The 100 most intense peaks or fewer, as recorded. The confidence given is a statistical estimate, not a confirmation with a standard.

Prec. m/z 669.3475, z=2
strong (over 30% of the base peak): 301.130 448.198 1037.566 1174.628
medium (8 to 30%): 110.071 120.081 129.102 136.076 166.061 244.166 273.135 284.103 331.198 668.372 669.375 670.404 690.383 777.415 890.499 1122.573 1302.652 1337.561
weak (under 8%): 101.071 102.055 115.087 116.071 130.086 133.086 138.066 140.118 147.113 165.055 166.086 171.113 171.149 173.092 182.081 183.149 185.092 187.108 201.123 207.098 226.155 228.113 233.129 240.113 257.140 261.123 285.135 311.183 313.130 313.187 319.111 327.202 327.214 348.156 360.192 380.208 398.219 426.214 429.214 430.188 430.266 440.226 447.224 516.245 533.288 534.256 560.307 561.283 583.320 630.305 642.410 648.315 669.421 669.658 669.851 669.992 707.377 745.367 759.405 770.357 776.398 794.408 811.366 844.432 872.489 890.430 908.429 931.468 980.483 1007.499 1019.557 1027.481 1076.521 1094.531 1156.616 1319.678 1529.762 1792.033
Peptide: YHFLSPYVSPK
Posterior probability: 99%
Mods: none | Formula: C66H92N14O16 | Precursor mass error: -0.8 ppm | Share of listed intensity explained: 70% | Bonds covered: 10 of 10 | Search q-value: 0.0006 | From protein: Transferrin receptor protein 1 (TFRC, P02786) | Position in protein: 683-693 | Taxon: Homo sapiens | Residues the ladder does not order: none
Fragment assignments: [(147.11, "y1"), (244.17, "y2"), (331.20, "y3"), (430.27, "y4"), (690.38, "y6"), (777.42, "y7"), (890.50, "y8"), (1037.57, "y9"), (1174.63, "y10"), (301.13, "b2"), (448.20, "b3"), (561.28, "b4"), (648.32, "b5"), (745.37, "b6"), (908.43, "b7"), (1007.50, "b8"), (1094.53, "b9"), (129.10, "y1-H2O"), (130.09, "y1-NH3"), (226.16, "y2-H2O"), (313.19, "y3-H2O"), (759.41, "y7-H2O"), (380.21, "y7-H2O++"), (872.49, "y8-H2O"), (1019.56, "y9-H2O"), (1156.62, "y10-H2O"), (430.19, "b3-H2O"), (630.31, "b5-H2O"), (1076.52, "b9-H2O"), (273.14, "a2"), (533.29, "a4"), (185.09, "int. SP"), (187.11, "int. VS"), (201.12, "int. LS"), (233.13, "int. PY-CO"), (257.14, "int. HF-CO"), (261.12, "int. PY"), (285.14, "int. HF"), (348.16, "int. SPY"), (360.19, "int. PYV"), (398.22, "int. HFL"), (447.22, "int. SPYV"), (110.07, "H immonium"), (120.08, "F immonium"), (136.08, "Y immonium")]

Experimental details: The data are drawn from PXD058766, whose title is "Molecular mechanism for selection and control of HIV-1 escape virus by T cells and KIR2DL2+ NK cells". Organisms in this study: Homo sapiens and Human immunodeficiency virus 1. Sample conditions: strain: CD4.221-C*12:02; material: B lymphoblastoid cells; treatment: HIV-1 NL4-3 PolV472A infection; genotype: virus Pol V472A mutant; time: 3 days post infection; extract: HLA class I peptides (W6/32 immunoprecipitation); fraction: even fraction pool. Peptides analyzed as is, no protease digest. Mass spectrometer used: Q Exactive HF.